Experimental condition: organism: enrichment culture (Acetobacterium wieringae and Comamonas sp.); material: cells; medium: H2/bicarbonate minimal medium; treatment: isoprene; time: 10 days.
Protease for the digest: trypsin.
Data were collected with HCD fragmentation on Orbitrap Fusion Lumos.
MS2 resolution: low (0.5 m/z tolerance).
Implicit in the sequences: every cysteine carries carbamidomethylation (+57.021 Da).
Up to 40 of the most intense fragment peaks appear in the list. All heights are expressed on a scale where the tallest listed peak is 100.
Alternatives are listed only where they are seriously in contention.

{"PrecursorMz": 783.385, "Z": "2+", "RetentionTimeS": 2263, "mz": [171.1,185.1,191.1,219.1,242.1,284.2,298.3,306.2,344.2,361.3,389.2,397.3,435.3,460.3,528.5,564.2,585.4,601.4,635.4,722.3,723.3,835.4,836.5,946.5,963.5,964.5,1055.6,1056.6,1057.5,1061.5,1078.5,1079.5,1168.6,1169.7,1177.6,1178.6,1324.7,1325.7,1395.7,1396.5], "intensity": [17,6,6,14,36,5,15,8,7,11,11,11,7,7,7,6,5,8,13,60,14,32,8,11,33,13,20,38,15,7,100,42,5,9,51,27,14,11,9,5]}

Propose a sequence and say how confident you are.
GLAFVDQLSAEEMR
Estimated confidence: 99%

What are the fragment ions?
{"1078.5": "y9", "722.3": "y6", "1177.6": "y10", "1079.5": "y9 M+1", "242.1": "b3", "963.5": "y8", "835.4": "y7", "1178.6": "y10 M+1", "171.1": "b2", "1324.7": "y11", "723.3": "y6 M+1", "635.4": "y5", "964.5": "y8 M+1", "1325.7": "y11 M+1", "389.2": "b4", "946.5": "y8-NH3", "361.3": "a4", "1395.7": "y12", "306.2": "y2", "836.5": "y7 M+1", "435.3": "y3", "460.3": "a5", "1061.5": "y9-NH3", "564.2": "y4", "585.4": "b6-H2O"}

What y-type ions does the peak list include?
y2, y3, y4, y5, y6, y7, y8, y9, y10, y11 and y12.

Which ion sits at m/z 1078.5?
The ion observed at m/z 1078.5 is y9. It represents the last 9 residues (DQLSAEEMR), charge 1+.

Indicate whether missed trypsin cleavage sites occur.
None present.

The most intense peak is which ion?
The m/z 1078.5 peak is y9, meaning the last 9 residues (DQLSAEEMR), charge 1+.